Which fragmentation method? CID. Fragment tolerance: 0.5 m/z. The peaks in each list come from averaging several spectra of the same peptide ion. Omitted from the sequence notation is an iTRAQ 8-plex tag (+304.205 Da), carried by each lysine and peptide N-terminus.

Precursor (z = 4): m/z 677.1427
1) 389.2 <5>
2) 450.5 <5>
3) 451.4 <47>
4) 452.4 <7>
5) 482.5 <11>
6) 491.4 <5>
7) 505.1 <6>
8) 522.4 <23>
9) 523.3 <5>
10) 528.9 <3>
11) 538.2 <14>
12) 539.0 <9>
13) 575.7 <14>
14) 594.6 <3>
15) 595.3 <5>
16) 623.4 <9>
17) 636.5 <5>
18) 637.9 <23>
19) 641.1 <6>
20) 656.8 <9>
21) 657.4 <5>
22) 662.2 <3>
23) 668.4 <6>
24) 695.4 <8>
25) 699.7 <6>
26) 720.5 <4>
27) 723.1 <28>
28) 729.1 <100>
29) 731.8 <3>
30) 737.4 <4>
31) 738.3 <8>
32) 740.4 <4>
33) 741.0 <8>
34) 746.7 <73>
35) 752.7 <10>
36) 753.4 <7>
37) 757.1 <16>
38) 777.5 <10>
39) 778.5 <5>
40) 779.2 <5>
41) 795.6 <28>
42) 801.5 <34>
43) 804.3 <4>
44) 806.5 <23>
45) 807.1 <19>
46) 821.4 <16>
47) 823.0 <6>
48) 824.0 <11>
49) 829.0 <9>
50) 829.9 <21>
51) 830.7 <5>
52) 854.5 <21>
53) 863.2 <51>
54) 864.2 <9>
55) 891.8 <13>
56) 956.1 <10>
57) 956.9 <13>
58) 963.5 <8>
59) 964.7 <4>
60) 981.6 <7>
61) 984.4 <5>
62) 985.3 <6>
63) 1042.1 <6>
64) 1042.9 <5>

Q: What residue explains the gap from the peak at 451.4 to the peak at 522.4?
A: A residue mass of 71.0, that of alanine (A), matches the observed gap of 71.0.

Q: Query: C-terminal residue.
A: K = lysine.

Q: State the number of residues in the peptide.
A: It contains 17 residues.

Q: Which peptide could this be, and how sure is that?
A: FLALTDKDVLGEGDTAK
Estimated confidence: confident

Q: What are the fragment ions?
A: 451.4 [y1] | 522.4 [y2] | 623.4 [y3] | 795.6 [y5] | 981.6 [y7] | 636.5 [b3] | 757.1 [b8 2+] | 806.5 [b9 2+] | 863.2 [b10 2+] | 891.8 [b11 2+] | 956.1 [b12 2+] | 1042.1 [b14 2+] | 720.5 [y4-H2O] | 777.5 [y5-H2O] | 963.5 [y7-H2O] | 523.3 [y2 iso1] | 964.7 [y7-H2O iso1]

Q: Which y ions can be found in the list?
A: y1, y2, y3, y5 and y7.

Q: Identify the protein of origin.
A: Endoplasmin homolog (HSP90-7, Q9STX5), residues 120 to 136.